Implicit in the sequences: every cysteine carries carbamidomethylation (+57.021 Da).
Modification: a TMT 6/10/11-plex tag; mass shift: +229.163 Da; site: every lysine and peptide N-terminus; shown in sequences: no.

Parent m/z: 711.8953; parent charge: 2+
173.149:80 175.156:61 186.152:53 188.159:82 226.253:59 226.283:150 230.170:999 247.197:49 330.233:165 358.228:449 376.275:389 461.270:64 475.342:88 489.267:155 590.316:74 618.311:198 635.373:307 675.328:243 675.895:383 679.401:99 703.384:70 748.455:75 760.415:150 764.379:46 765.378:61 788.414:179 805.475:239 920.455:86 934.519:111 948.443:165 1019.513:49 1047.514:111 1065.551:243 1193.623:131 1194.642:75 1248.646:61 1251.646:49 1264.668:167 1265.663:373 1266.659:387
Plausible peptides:
* QMEGICVK | 99%
Modified residues: only the fixed ones
Matched intensity: 66%
Cleavages seen: 7 of 7
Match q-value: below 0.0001
Protein's organism: Homo sapiens
Observed mass: 1421.776 Da
Annotated peaks:
173.149 80 ?
175.156 61 ?
186.152 53 ?
188.159 82 ?
226.253 59 ?
226.283 150 ?
230.170 999 whole tag
247.197 49 ?
330.233 165 a1
358.228 449 b1
376.275 389 y1
461.270 64 a2
475.342 88 y2
489.267 155 b2
590.316 74 a3
618.311 198 b3
635.373 307 y3
675.328 243 b4
675.895 383 ?
679.401 99 ?
703.384 70 parent-NH3²⁺
748.455 75 y4
760.415 150 a5
764.379 46 ?
765.378 61 ?
788.414 179 b5
805.475 239 y5
920.455 86 a6
934.519 111 y6
948.443 165 b6
1019.513 49 a7
1047.514 111 b7
1065.551 243 y7
1193.623 131 ?
1194.642 75 ?
1248.646 61 ?
1251.646 49 ?
1264.668 167 ?
1265.663 373 ?
1266.659 387 ?

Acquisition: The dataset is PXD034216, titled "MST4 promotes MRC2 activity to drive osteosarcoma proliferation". Sample species: Homo sapiens. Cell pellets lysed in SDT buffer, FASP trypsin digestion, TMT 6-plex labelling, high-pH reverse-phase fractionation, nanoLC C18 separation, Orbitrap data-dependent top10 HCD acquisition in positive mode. Conditions of this sample: strain: SaOS-2; material: osteosarcoma cells; tmt mix: MST4 overexpression and empty vector control, three replicates each. Protease used: trypsin. The instrument was Orbitrap Fusion, and the fragmentation method was HCD.